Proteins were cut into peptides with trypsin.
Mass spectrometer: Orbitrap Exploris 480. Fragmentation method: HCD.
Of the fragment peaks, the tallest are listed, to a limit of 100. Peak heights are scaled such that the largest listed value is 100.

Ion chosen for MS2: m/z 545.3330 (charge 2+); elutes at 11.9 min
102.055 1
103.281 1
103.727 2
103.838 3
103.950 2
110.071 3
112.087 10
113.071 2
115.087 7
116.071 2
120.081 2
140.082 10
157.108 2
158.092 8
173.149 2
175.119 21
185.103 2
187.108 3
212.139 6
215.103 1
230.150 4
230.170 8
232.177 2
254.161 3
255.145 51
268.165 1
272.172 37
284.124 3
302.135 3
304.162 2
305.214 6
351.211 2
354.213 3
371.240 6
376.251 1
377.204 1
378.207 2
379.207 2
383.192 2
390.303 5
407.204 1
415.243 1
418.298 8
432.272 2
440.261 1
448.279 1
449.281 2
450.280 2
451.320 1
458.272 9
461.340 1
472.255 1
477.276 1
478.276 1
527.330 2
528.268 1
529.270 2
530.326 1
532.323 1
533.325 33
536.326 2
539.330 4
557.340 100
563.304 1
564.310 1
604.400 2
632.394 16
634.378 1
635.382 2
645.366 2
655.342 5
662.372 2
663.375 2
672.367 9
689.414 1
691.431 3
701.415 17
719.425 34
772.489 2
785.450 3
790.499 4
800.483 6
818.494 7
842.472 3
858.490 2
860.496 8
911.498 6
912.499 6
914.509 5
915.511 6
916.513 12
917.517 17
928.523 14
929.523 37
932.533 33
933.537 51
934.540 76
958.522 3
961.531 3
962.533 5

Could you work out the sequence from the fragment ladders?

Taking the precursor at m/z 545.3330 with its charge of 2+, we get a neutral mass of 1088.651 Da.

y series, read from the C-terminus, beginning at water plus a proton (19.018):
y1 175.119: +156.101 = R
y2 272.172: +97.053 = P
y3 371.240: +99.068 = V
y4 458.272: +87.032 = S
y5 557.340: +99.068 = V
y6 672.367: +115.027 = D
What remains between the final y ion and the whole peptide (MH+)? 417.29 = L/I with the terminal +304.21

The b series goes from the N-terminus, and its starting value is a proton (1.007):
b1 418.298: +417.291 = L/I with the terminal +304.21
b2 533.325: +115.027 = D
b3 632.394: +99.069 = V
b4 719.425: +87.031 = S
b5 818.494: +99.069 = V
From the last b ion up to MH+ less water: 253.15 = perhaps P + R (order unknown)

The matching sequence is (+304.21)-LDVSVPR, which has a calculated mass of 1088.651 Da. The steps do not tell L from I, so the letters chosen there are not shown by the ladders.

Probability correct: 0.99
Assignments: y5 = 557.340 | y2-NH3 = 255.145 | y2 = 272.172 | b4 = 719.425 | b2 = 533.325 | y1 = 175.119 | b4-H2O = 701.415 | b3 = 632.394 | immonium R-NH3 = 112.087 | y6 = 672.367 | y4 = 458.272 | b1 = 418.298 | y1-NH3 = 158.092 | b5 = 818.494 | b5-H2O = 800.483 | intact tag = 305.214 | y3 = 371.240 | a1 = 390.303 | y6-NH3 = 655.342 | a5 = 790.499 | y5-H2O = 539.330 | a4 = 691.431 | y3-NH3 = 354.213 | int. VS = 187.108 | int. DVS-H2O = 284.124 | y2-H2O = 254.161 | int. DVS = 302.135 | a3 = 604.400 | p-H2O(2+) = 536.326 | y1-H2O = 157.108 | y4-H2O = 440.261 | int. DV = 215.103